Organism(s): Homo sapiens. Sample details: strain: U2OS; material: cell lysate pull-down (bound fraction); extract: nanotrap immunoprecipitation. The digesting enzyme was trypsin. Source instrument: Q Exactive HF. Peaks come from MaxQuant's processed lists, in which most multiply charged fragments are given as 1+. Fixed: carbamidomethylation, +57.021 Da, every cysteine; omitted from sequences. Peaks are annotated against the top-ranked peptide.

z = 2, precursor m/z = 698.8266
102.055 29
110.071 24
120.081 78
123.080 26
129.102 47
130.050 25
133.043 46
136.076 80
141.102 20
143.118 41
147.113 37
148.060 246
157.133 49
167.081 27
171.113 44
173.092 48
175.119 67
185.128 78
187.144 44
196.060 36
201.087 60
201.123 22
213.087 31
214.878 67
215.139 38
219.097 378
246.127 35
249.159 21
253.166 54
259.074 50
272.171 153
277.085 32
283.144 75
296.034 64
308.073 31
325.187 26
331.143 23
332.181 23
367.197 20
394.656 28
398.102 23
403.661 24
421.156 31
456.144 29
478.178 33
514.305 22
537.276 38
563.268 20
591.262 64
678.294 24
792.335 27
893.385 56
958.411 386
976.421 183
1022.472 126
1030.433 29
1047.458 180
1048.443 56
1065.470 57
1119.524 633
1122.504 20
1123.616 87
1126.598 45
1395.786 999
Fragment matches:
148.060  y1 +E
219.097  y2 +A
332.181  y3 +I
171.113  b2 +AV
331.143  b3 +C
478.178  b4 +M[Oxidation]
591.262  b5 +L
678.294  b6 +S
792.335  b7 +N
893.385  b8 +T
1065.470  b10 +TA
130.050  y1-H2O
201.087  y2-H2O
976.421  b9-H2O
1047.458  b10-H2O
1048.443  b10-NH3
143.118  a2
563.268  a5
421.156  internal-CM[Oxidation]L
102.055  imm E
133.043  imm C(cam)
Rank 1: AVCM[Oxidation]LSNTTAIAE - 99%
Molecular formula: C56H97N15O22S2 | Monoisotopic mass: 1395.6374 Da | Precursor mass error: +0.9 ppm | Cleavages seen: 10 of 12 | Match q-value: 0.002 | Neutral mass: 1395.639 Da | Order not fixed by the main ion series: A1-V2, T9-A10